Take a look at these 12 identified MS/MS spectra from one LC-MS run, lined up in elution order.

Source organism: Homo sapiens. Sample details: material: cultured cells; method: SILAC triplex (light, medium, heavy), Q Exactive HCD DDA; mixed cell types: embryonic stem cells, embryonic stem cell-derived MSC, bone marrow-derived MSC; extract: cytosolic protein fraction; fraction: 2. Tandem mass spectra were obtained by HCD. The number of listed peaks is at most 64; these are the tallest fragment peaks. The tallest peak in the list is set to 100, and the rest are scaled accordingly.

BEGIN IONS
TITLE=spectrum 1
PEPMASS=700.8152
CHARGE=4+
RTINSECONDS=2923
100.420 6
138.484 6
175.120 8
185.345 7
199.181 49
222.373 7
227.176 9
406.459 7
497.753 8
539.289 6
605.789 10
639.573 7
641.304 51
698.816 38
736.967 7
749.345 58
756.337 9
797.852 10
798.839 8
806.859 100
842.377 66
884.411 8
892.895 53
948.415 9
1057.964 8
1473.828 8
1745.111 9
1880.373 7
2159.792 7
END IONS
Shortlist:
1) LLDNTESDQTADTDASESHHSTNRR (confidence 90%)
Modified residues: none
Molecular formula: C109H174N38O49
Monoisotopic mass: 2799.2292 Da
Labelled peaks:
  175.12 y1+
  199.18 a2+
  227.18 b2+
  497.75 y8++
  539.29 b5-H2O+
  605.79 y10++
  641.30 y11++
  698.82 y12++
  749.35 y13++
  756.34 b7-NH3+
  797.85 y14-H2O++
  806.86 y14++
  842.38 y15++
  892.90 y16++
  948.42 y17-NH3++
  1057.96 y19++

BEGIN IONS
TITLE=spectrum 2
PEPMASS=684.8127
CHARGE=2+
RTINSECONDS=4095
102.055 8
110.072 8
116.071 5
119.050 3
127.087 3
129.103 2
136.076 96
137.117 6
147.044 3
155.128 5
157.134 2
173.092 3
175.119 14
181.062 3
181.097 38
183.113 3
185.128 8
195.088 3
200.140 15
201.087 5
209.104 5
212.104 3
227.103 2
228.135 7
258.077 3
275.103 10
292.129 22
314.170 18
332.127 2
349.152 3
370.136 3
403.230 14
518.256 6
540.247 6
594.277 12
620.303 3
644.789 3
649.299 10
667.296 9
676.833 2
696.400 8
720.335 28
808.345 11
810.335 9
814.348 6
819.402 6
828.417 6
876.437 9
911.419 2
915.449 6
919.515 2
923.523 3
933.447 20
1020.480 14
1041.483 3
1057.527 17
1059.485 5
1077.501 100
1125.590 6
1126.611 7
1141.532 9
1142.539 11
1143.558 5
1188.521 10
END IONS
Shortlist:
1) YQGSGGVAMDVER (confidence 99%)
Modified residues: none
Molecular formula: C56H89N17O21S
Monoisotopic mass: 1367.6140 Da
Labelled peaks:
  102.06 imm. E
  136.08 imm. Y
  175.12 y1+
  228.14 int. GVA
  275.10 b2-NH3+
  292.13 b2+
  332.13 b3-NH3+
  349.15 b3+
  403.23 y3+
  518.26 y4+
  594.28 y12-H2O++
  649.30 b7+
  720.34 b8+
  819.40 y7+
  876.44 y8+
  915.45 y9-H2O+
  933.45 y9+
  1020.48 y10+
  1059.49 y11-H2O+
  1077.50 y11+
  1188.52 y12-NH3+

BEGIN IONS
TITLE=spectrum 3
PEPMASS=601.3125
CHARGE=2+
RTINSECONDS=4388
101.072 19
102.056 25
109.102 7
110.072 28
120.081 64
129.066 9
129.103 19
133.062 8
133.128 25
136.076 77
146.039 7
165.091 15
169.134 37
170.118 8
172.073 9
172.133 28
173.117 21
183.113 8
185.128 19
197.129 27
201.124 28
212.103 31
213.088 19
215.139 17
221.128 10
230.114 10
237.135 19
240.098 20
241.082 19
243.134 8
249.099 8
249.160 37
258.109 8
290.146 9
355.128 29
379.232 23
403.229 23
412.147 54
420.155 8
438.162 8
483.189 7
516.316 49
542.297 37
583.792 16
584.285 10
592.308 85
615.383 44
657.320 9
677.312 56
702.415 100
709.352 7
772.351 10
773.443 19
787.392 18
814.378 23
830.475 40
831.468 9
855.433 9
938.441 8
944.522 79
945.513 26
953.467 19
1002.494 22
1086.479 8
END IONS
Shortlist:
1) QENGASVILRD (confidence 99%)
Modified residues: none
Molecular formula: C49H84N16O19
Monoisotopic mass: 1200.6099 Da
Labelled peaks:
  101.07 a1+
  102.06 imm. E
  230.11 a2+
  240.10 b2-H2O+
  241.08 b2-NH3+
  258.11 b2+
  290.15 y2+
  355.13 b3-NH3+
  403.23 y3+
  412.15 b4-NH3+
  483.19 b5-NH3+
  516.32 y4+
  592.31 parent-H2O++
  615.38 y5+
  702.42 y6+
  830.48 y8+
  944.52 y9+

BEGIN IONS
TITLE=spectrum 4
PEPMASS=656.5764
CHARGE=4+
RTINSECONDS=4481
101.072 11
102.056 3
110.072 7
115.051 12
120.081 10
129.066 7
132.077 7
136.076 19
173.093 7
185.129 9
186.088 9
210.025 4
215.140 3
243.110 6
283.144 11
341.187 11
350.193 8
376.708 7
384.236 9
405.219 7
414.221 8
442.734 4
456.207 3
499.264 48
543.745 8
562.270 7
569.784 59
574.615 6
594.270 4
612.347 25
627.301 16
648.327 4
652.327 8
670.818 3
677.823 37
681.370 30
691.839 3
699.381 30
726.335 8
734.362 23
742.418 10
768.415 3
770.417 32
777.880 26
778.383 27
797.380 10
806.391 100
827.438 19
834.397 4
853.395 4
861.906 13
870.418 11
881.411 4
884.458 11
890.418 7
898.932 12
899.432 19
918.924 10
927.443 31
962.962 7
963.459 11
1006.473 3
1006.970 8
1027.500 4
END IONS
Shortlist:
1) RVQDLSAGGQGSLTDSGPERRPEGPG (confidence 99%)
Modified residues: none
Molecular formula: C106H175N37O41
Monoisotopic mass: 2622.2746 Da
Labelled peaks:
  101.07 imm. Q
  102.06 imm. E
  115.05 int. GG
  129.07 int. AG
  173.09 y2+
  186.09 int. GQ
  215.14 int. LT
  243.11 int. GGQ
  341.19 b6-H2O++
  350.19 b6++
  376.71 b7-H2O++
  384.24 b3+
  405.22 b8-H2O++
  414.22 b8++
  442.73 b9++
  456.21 y5+
  499.26 b4+
  569.78 y11++
  612.35 b5+
  627.30 y12++
  652.33 parent-NH3++++
  677.82 y13++
  681.37 b6-H2O+
  699.38 b6+
  734.36 y14++
  742.42 a7+
  768.42 y7+
  770.42 b7+
  777.88 y15++
  778.38 y15++ iso1
  797.38 y16-H2O++
  806.39 y16++
  827.44 b8+
  861.91 y17-NH3++
  870.42 y17++
  884.46 b9+
  890.42 y18-NH3++
  898.93 y18++
  899.43 y18++ iso1
  918.92 y19-NH3++
  927.44 y19++
  962.96 y20++
  963.46 y20++ iso1
  1006.47 y21++

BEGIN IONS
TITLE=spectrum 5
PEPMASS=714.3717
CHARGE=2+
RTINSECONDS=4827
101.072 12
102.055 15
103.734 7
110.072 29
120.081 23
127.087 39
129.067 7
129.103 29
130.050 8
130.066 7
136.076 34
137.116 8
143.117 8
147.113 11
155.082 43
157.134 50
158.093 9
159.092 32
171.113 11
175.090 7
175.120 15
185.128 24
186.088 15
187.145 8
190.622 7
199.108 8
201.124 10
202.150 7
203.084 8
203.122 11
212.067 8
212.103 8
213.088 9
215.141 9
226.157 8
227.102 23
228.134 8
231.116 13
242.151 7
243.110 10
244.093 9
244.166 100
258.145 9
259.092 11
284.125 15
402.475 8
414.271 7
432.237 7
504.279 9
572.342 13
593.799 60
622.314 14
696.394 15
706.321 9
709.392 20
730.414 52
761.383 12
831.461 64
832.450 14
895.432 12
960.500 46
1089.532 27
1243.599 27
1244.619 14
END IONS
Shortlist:
1) ALGPEETSASAGLPK (confidence 99%)
Modified residues: none
Molecular formula: C61H102N16O23
Monoisotopic mass: 1426.7304 Da
Labelled peaks:
  101.07 int. AG-CO
  102.06 imm. E
  127.09 int. GP-CO
  129.07 int. AG
  129.10 y1-H2O+
  143.12 int. LG-CO
  147.11 y1+
  155.08 int. GP
  157.13 a2+
  171.11 int. LG
  185.13 b2+
  199.11 int. PE-CO
  226.16 y2-H2O+
  227.10 int. PE
  242.15 b3+
  244.17 y2+
  259.09 int. EE
  284.13 int. GPE
  414.27 y4+
  572.34 y6+
  593.80 y12++
  622.31 y13++
  730.41 y8+
  831.46 y9+
  960.50 y10+
  1089.53 y11+
  1243.60 y13+

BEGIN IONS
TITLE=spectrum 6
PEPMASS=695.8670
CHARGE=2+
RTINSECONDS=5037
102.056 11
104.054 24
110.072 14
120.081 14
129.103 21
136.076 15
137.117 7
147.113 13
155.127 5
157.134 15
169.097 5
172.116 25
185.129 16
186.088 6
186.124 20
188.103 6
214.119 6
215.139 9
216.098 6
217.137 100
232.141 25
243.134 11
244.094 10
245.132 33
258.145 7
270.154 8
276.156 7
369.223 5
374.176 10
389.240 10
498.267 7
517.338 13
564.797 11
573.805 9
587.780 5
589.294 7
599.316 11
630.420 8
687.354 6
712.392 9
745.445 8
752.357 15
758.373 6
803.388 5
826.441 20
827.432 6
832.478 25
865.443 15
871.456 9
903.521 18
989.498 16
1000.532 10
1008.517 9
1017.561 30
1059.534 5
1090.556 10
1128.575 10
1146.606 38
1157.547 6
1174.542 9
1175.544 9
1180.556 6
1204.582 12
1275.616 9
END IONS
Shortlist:
1) MLENASDIKLEK (confidence 99%)
Modified residues: none
Molecular formula: C59H103N15O21S
Monoisotopic mass: 1389.7174 Da
Labelled peaks:
  102.06 imm. E
  104.05 imm. M
  129.10 y1-H2O+
  147.11 y1+
  186.09 int. NA
  215.14 int. LE-CO
  216.10 int. EN-CO
  217.14 a2+
  243.13 int. LE
  244.09 int. EN
  245.13 b2+
  258.15 y2-H2O+
  276.16 y2+
  374.18 b3+
  389.24 y3+
  517.34 y4+
  564.80 y10-H2O++
  573.81 y10++
  630.42 y5+
  687.35 parent-NH3++
  745.45 y6+
  832.48 y7+
  903.52 y8+
  1000.53 y9-NH3+
  1017.56 y9+
  1146.61 y10+

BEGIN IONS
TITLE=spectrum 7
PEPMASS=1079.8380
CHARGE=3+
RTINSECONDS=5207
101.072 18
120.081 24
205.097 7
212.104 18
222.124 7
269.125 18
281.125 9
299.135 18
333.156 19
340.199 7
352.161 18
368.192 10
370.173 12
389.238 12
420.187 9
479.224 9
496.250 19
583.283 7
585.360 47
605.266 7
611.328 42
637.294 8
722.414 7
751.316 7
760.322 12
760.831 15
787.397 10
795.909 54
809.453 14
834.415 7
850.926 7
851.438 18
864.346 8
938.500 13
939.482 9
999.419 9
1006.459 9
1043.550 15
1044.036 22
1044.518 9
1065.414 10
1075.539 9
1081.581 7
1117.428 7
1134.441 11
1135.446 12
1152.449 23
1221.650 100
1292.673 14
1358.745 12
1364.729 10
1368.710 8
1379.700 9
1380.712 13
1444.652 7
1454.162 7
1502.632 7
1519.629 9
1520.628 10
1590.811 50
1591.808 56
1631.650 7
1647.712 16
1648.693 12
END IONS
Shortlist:
1) FGQSGGAGSDSNSPGNVQPNSAPSVESHPVLEK (confidence 99%)
Modified residues: none
Molecular formula: C135H209N41O52
Monoisotopic mass: 3236.4970 Da
Labelled peaks:
  101.07 imm. Q
  120.08 imm. F
  205.10 b2+
  212.10 int. PN
  269.13 int. PGN
  281.13 int. NSP-H2O
  299.14 int. NSP
  333.16 b3+
  368.19 int. PGNV
  370.17 int. PNSA
  389.24 y3+
  420.19 b4+
  496.25 int. PGNVQ
  585.36 y5+
  605.27 b7+
  611.33 y11++
  637.29 int. PSVESH
  722.41 y6+
  787.40 y15-NH3++
  795.91 y15++
  809.45 y7+
  850.93 y16-H2O++
  851.44 y16-NH3++
  864.35 b10+
  938.50 y8+
  1065.41 b12+
  1134.44 b13-H2O+
  1135.45 b13-NH3+
  1152.45 b13+
  1221.65 y11+
  1292.67 y12+
  1379.70 y13+
  1380.71 y13+ iso1
  1444.65 y30-NH3++
  1502.63 b17-NH3+
  1519.63 b17+
  1520.63 b17+ iso1
  1590.81 y15+
  1591.81 y15+ iso1
  1647.71 b18+

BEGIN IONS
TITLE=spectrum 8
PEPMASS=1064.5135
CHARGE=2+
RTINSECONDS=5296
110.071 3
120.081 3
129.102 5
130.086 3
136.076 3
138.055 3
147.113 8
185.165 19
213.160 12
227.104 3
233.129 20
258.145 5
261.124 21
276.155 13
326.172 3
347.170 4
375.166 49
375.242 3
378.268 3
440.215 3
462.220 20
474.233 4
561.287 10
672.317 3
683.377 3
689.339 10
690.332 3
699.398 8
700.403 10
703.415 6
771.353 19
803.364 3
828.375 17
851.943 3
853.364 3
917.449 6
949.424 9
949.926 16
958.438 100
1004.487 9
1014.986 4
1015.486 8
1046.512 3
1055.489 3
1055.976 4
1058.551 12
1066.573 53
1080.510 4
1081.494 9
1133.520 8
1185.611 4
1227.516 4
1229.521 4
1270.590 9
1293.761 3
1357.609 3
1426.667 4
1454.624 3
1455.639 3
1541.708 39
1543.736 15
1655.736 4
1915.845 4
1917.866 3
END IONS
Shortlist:
1) VIPYNPSSHESLDQVGEEK (confidence 99%)
Modified residues: none
Molecular formula: C92H142N24O34
Monoisotopic mass: 2127.0120 Da
Labelled peaks:
  110.07 imm. H
  129.10 y1-H2O+
  130.09 y1-NH3+
  136.08 imm. Y
  147.11 y1+
  185.17 a2+
  213.16 b2+
  233.13 int. PY-CO
  258.15 y2-H2O+
  261.12 int. PY
  276.16 y2+
  375.17 int. PYN
  462.22 y4+
  561.29 y5+
  672.32 y6-NH3+
  689.34 y6+
  771.35 y14++
  828.38 y15++
  917.45 y8+
  949.42 y17-H2O++
  949.93 y17-NH3++
  958.44 y17++
  1004.49 y9+
  1014.99 y18++
  1015.49 y18++ iso1
  1055.49 parent-H2O++
  1133.52 y10+
  1270.59 y11+
  1357.61 y12+
  1426.67 y13-H2O+
  1541.71 y14+
  1655.74 y15+
  1915.85 y17+

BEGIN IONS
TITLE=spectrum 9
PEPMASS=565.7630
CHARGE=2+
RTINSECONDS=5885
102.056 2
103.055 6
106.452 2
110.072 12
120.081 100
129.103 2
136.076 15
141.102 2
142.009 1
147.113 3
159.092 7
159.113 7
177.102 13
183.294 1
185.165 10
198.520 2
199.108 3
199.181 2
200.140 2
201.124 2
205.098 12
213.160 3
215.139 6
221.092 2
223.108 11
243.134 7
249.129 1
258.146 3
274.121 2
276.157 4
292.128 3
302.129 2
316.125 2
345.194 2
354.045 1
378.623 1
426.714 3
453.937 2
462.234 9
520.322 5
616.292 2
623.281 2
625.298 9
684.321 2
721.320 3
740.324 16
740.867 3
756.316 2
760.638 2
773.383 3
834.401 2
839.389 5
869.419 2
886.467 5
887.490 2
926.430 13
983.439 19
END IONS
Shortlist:
1) FGSVDYWEK (confidence 99%)
Modified residues: none
Molecular formula: C54H71N11O16
Monoisotopic mass: 1129.5080 Da
Labelled peaks:
  102.06 imm. E
  120.08 imm. F
  129.10 y1-H2O+
  136.08 imm. Y
  147.11 y1+
  159.09 imm. W
  177.10 a2+
  205.10 b2+
  258.15 y2-H2O+
  274.12 b3-H2O+
  276.16 y2+
  292.13 b3+
  462.23 y3+
  625.30 y4+
  740.32 y5+
  839.39 y6+
  926.43 y7+
  983.44 y8+

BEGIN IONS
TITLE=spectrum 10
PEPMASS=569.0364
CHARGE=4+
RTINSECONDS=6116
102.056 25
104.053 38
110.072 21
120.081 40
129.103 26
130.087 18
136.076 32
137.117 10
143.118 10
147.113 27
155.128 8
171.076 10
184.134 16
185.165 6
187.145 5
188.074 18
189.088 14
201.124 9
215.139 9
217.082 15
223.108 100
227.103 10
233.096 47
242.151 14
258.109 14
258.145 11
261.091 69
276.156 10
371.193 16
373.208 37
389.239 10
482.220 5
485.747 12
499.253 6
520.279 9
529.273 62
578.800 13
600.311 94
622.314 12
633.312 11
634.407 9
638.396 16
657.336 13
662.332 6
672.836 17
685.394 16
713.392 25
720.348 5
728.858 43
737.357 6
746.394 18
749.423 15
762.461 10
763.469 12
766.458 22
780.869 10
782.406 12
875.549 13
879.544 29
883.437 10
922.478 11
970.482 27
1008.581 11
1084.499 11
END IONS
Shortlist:
1) LRGSDALSETSSVSHIEDLEK (confidence 99%)
Modified residues: none
Molecular formula: C94H157N27O38
Monoisotopic mass: 2272.1183 Da
Labelled peaks:
  102.06 imm. E
  110.07 imm. H
  129.10 y1-H2O+
  130.09 y1-NH3+
  147.11 y1+
  258.15 y2-H2O+
  276.16 y2+
  389.24 y3+
  485.75 y8++
  529.27 b5+
  578.80 y10++
  600.31 b6+
  622.31 y11++
  633.31 y5+
  672.84 y12++
  685.39 a7+
  713.39 b7+
  728.86 y13-NH3++
  737.36 y13++
  746.39 y6+
  780.87 y14++
  782.41 b8-H2O+
  883.44 y7+
  970.48 y8+

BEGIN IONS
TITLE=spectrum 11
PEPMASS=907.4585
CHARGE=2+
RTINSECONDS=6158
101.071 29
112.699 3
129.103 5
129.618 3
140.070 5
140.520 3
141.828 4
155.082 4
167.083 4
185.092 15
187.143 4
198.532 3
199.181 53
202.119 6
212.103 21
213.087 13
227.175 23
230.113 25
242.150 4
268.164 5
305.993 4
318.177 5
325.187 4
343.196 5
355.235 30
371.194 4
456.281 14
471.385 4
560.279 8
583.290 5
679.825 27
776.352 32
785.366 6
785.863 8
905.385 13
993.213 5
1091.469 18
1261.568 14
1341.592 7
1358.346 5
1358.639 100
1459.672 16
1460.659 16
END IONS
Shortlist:
1) IIQTPGLWESENQNKG (confidence 99%)
Modified residues: none
Molecular formula: C79H124N22O27
Monoisotopic mass: 1812.9006 Da
Labelled peaks:
  101.07 imm. Q
  155.08 int. PG
  199.18 a2+
  202.12 int. QT-CO
  212.10 int. QT-H2O
  227.18 b2+
  230.11 int. QT
  242.15 int. IQ
  268.16 int. PGL
  318.18 y3+
  325.19 int. IQT-H2O
  343.20 int. IQT
  355.24 b3+
  456.28 b4+
  560.28 y5+
  583.29 int. PGLWE
  679.83 y12++
  776.35 y7+
  785.37 y14-H2O++
  785.86 y14-NH3++
  905.39 y8+
  1091.47 y9+
  1261.57 y11+
  1341.59 y12-NH3+
  1358.64 y12+
  1459.67 y13+

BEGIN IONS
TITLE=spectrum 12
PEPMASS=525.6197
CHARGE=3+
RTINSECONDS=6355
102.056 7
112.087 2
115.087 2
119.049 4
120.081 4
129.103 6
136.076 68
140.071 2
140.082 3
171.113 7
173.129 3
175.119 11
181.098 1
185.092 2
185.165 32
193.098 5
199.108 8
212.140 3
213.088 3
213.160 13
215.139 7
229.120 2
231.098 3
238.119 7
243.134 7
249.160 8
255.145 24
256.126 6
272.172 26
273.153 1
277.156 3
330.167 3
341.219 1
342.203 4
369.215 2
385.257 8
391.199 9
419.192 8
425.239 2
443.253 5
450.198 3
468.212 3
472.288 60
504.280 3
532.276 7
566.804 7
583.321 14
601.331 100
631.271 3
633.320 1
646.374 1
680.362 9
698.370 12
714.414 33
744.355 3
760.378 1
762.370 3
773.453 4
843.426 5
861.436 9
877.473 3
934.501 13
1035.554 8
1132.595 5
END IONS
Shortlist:
1) LVETPTGYIESLPR (confidence 99%)
Modified residues: none
Molecular formula: C71H115N17O23
Monoisotopic mass: 1573.8352 Da
Labelled peaks:
  102.06 imm. E
  112.09 imm. R-NH3
  136.08 imm. Y
  171.11 int. TP-CO
  175.12 y1+
  181.10 int. TP-H2O
  185.17 a2+
  199.11 int. TP
  213.09 int. ET-H2O
  213.16 b2+
  215.14 int. IE-CO
  229.12 int. VE
  231.10 int. ET
  243.13 int. IE
  249.16 int. YI-CO
  255.15 y2-NH3+
  272.17 y2+
  277.16 int. YI
  330.17 int. VET
  342.20 b3+
  385.26 y3+
  419.19 int. PTGY
  425.24 b4-H2O+
  443.25 b4+
  472.29 y4+
  532.28 int. PTGYI
  566.80 y10++
  583.32 y5-H2O+
  601.33 y5+
  680.36 b7-H2O+
  698.37 b7+
  714.41 y6+
  843.43 b8-H2O+
  861.44 b8+
  877.47 y7+
  934.50 y8+
  1035.55 y9+
  1132.60 y10+